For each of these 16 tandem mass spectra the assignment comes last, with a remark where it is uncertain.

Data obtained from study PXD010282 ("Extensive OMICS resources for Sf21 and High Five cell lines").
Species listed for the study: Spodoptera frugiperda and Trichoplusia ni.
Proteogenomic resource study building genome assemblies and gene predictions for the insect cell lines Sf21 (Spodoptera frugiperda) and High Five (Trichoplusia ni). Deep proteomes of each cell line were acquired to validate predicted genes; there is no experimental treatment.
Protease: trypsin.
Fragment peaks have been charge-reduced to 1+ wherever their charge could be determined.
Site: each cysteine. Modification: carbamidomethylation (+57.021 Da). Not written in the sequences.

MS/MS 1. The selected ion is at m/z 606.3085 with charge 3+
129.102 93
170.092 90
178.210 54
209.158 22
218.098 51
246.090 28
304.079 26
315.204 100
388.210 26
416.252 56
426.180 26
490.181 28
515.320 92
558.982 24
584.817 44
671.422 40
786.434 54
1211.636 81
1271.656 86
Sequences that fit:
  NMATKPSTAEDGVVTPAK | 90%
Source protein: CRK SH3-binding GNRP (LOC113492608, A0A7E5VCF4)
Interpreted peaks: 315.204: y3, 129.102: y1-H2O, 515.320: y5, 1271.656: y13, 416.252: y4, 786.434: y8, 218.098: a2, 246.090: b2

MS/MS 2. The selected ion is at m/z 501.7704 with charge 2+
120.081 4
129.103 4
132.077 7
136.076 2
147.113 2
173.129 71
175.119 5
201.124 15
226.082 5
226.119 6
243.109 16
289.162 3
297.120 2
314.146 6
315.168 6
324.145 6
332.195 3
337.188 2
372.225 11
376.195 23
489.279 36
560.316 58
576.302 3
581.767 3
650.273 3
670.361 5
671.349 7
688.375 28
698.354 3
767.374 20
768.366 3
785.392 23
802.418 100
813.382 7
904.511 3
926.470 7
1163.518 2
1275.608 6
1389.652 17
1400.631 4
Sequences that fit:
  SINQALSNR | 99%
Interpreted peaks: 802.418: y7, 173.129: a2, 560.316: y5, 489.279: y4, 688.375: y6, 376.195: y3, 785.392: y7-NH3, 243.109: int. NQ, 201.124: b2, 671.349: y6-NH3, 314.146: int. NQA, 315.168: b3, 175.119: y1, 670.361: y6-H2O, 289.162: y2

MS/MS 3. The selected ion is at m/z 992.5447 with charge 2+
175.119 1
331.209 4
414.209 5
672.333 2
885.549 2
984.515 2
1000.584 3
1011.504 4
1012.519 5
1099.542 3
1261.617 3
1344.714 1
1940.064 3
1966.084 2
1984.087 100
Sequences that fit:
  LREQLTQDDITAQLLAR | 90%
Interpreted peaks: 1984.087: prec, 1099.542: b9, 1000.584: y9, 984.515: b8, 885.549: y8, 1344.714: y12, 175.119: y1

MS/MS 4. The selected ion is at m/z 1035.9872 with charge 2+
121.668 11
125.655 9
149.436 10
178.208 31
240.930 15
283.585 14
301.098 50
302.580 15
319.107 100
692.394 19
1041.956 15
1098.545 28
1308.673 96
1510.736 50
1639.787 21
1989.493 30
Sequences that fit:
  CGTIESDPIYQDFVEGLK | 90%
Source protein: Regulator of nonsense transcripts 3B (LOC113502196, A0A7E5WH20)
Interpreted peaks: 319.107: b3, 1308.673: y11, 301.098: b3-H2O, 1510.736: y13, 1098.545: y9, 1639.787: y14, 692.394: y6

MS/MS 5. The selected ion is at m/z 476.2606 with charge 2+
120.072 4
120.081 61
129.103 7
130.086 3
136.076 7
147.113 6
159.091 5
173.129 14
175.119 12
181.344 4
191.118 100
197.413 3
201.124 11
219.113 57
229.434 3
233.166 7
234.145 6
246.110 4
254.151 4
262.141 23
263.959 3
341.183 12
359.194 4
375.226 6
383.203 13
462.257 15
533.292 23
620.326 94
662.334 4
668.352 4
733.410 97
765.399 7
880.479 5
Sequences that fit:
  AFLSASIDK | 99%
Source protein: Methyltransferase-like protein 9 isoform X1 (LOC113496918, A0A7E5VUU9)
Interpreted peaks: 191.118: a2, 733.410: y7, 620.326: y6, 120.081: F immonium, 219.113: b2, 262.141: y2, 533.292: y5, 462.257: y4, 173.129: int. LS-CO, 201.124: int. LS, 129.103: y1-H2O, 147.113: y1, 375.226: y3, 880.479: y8, 246.110: int. SAS, 359.194: int. LSAS, 130.086: y1-NH3

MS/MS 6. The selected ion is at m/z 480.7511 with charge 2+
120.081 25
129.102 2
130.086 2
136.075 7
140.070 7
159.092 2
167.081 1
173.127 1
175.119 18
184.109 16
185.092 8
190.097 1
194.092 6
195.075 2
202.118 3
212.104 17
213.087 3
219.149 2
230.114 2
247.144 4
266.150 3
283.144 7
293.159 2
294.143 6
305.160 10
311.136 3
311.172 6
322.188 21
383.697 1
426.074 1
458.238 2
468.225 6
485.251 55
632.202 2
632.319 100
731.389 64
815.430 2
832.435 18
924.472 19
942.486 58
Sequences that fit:
  QTVFYFR | 99%
Source protein: type I protein arginine methyltransferase (LOC113493160, A0A7E5VEU9)
Interpreted peaks: 632.319: y4, 731.389: y5, 485.251: y3, 120.081: F immonium, 322.188: y2, 832.435: y6, 175.119: y1, 212.104: b2-H2O, 305.160: y2-NH3, 136.075: Y immonium, 468.225: y3-NH3, 311.172: b3-H2O, 247.144: int. VF, 213.087: b2-NH3, 202.118: a2, 219.149: int. VF-CO, 458.238: b4-H2O, 230.114: b2

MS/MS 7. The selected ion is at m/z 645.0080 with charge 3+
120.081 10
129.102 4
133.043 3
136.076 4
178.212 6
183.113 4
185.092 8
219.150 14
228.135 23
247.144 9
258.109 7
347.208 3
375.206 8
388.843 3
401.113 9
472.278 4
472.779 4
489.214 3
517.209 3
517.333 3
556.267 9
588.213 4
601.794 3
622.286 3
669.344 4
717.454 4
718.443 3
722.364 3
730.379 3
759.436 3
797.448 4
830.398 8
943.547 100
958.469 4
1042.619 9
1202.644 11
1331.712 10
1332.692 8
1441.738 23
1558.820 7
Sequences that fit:
  GAVFVQECVPESLELKK | 99%
Source protein: Lambda-crystallin homolog (LOC113502390, A0A7E5WGB0)
Interpreted peaks: 943.547: y8, 228.135: b3, 1441.738: y12-H2O, 219.150: int. VF-CO, 1202.644: y10, 120.081: F immonium, 247.144: int. VF, 556.267: int. PESLE, 1042.619: y9, 375.206: b4, 258.109: int. QE, 1558.820: y13, 717.454: y6, 129.102: y1-H2O, 472.779: y8²⁺ isotope, 669.344: int. PESLEL, 472.278: y8²⁺, 730.379: y12²⁺, 347.208: a4, 517.209: int. VQEC, 133.043: C(cam) immonium, 517.333: y4

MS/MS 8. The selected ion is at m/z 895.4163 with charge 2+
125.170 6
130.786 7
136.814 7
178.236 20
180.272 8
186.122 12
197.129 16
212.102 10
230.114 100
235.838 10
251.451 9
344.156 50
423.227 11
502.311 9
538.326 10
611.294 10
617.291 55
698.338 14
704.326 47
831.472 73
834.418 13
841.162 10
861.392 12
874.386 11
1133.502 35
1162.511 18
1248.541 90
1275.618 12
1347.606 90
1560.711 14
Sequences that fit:
  TQNVVDSANYSSTFEK | 99%
Source protein: Uncharacterized protein LOC113503520 (LOC113503520, A0A7E5WKN4)
Interpreted peaks: 230.114: b2, 1248.541: y11, 1347.606: y12, 344.156: b3, 1133.502: y10, 1162.511: b11-NH3, 1560.711: y14, 698.338: y6, 861.392: y7, 423.227: y3, 611.294: y5, 212.102: b2-H2O

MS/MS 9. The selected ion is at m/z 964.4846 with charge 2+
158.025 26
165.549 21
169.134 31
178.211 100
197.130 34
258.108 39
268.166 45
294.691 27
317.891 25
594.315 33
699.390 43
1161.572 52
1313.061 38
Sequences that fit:
  EQPVAIEPAM(+15.99)FPTWPAK | 60%
  something unlisted | 40%
Interpreted peaks: 1161.572: y10, 268.166: int. PVA, 699.390: y6, 258.108: b2

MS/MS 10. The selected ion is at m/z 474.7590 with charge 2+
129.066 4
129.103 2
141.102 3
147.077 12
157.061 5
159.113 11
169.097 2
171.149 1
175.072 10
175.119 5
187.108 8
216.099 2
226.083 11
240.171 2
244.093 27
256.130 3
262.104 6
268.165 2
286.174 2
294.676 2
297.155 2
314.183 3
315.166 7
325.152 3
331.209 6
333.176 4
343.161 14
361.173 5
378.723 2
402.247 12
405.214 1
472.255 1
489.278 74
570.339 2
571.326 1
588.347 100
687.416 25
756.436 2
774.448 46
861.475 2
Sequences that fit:
  SSSVVSAGVR | 99%
Source protein: CLIP-associating protein isoform X1 (LOC113500354, A0A7E5W8E6)
Interpreted peaks: 588.347: y6, 489.278: y5, 774.448: y8, 244.093: b3-H2O, 687.416: y7, 343.161: b4-H2O, 402.247: y4, 147.077: a2, 159.113: int. SV-CO, 175.072: b2, 187.108: int. SV, 315.166: int. VSAG, 331.209: y3, 262.104: b3, 361.173: b4, 175.119: y1, 157.061: b2-H2O, 129.066: int. AG, 333.176: a4, 314.183: y3-NH3, 286.174: int. SVV, 756.436: y8-H2O, 268.165: int. SVV-H2O, 570.339: y6-H2O, 294.676: y6²⁺, 378.723: y8-H2O²⁺, 861.475: y9, 216.099: int. SAG, 169.097: int. SV-H2O, 472.255: y5-NH3, 571.326: y6-NH3

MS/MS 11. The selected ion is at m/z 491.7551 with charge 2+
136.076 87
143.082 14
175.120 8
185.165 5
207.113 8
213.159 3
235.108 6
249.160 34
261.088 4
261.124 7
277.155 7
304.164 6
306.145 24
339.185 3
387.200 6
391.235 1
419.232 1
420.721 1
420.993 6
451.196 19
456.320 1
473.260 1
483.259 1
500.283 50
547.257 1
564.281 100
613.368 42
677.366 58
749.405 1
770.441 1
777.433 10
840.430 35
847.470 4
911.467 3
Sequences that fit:
  AAYILM(+15.99)ER | 99%
Interpreted peaks: 564.281: y4, 136.076: Y immonium, 677.366: y5, 500.283: y4-CH4SO, 613.368: y5-CH4SO, 840.430: y6, 249.160: int. YI-CO, 306.145: b3, 451.196: y3, 143.082: b2, 175.120: y1, 207.113: int. AY-CO, 277.155: int. YI, 387.200: y3-CH4SO, 304.164: y2, 235.108: int. AY, 847.470: y7-CH4SO, 339.185: y5²⁺, 911.467: y7, 419.232: b4, 391.235: a4, 420.721: y6²⁺, 547.257: y4-NH3

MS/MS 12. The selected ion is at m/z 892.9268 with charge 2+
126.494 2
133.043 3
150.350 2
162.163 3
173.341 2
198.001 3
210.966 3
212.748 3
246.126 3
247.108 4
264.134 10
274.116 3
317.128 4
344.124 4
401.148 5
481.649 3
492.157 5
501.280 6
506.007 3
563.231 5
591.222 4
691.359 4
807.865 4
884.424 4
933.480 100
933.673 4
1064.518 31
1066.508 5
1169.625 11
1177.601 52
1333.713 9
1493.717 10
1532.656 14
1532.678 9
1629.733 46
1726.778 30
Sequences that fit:
  QYCGVLMPSTFPGATR | 90%
Source protein: Protein DIS3 homolog (LOC113500872, A0A7E5WAB7)
Interpreted peaks: 933.480: y9, 1177.601: y11, 1064.518: y10, 1493.717: y14, 264.134: a2, 1333.713: y13, 501.280: y5, 492.157: b4-NH3, 317.128: int. CGV, 591.222: b5-NH3, 884.424: prec-NH3²⁺, 274.116: b2-H2O, 133.043: C(cam) immonium

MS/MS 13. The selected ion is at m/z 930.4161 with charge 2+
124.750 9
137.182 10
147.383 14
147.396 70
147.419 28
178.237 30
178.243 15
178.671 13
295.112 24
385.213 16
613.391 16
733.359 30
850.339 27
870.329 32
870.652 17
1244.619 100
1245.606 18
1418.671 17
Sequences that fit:
  FM(+15.99)M(+15.99)SSPDTVVSGGGGGVSR | 60%
  something unlisted | 40%
Interpreted peaks: 1244.619: y14, 733.359: y9, 295.112: b2, 1418.671: y16

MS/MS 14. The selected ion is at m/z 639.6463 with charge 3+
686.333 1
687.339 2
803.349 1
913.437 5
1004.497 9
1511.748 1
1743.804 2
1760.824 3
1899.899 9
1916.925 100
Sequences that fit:
  RQLEEAADALREECAR | 60%
  something unlisted | 40%
Interpreted peaks: 1916.925: prec, 1004.497: y8, 913.437: b8, 1760.824: y15, 1743.804: y15-NH3, 1511.748: b13, 803.349: y6-NH3

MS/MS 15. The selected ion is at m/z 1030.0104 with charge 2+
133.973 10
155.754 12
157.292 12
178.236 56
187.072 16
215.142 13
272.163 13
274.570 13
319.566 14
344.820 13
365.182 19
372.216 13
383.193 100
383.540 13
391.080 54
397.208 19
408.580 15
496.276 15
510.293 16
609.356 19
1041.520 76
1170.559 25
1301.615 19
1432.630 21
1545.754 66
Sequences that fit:
  EGLTILMMEPAEAYLYSK | 90%
Source protein: ATP-dependent RNA helicase (LOC113494392, A0A7E5VJX9)
Interpreted peaks: 383.193: b4-H2O, 1041.520: y9, 1545.754: y13, 1170.559: y10, 1432.630: y12, 1301.615: y11, 609.356: b6-H2O, 397.208: y3, 510.293: y4, 187.072: b2, 496.276: b5-H2O, 272.163: a3

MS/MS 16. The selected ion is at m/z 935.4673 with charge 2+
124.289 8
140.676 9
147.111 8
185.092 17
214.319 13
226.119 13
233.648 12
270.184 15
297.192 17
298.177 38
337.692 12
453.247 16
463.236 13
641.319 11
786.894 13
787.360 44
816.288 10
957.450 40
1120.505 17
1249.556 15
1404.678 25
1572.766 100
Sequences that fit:
  (+42.01)-AALPAGVQYGLSSESSYK | 90%
Interpreted peaks: 1572.766: y15, 787.360: y7, 957.450: y9, 298.177: b3, 1404.678: y13, 1120.505: y10, 185.092: b2, 453.247: int. PAGVQ, 270.184: a3, 786.894: y15²⁺, 226.119: int. PAG, 147.111: y1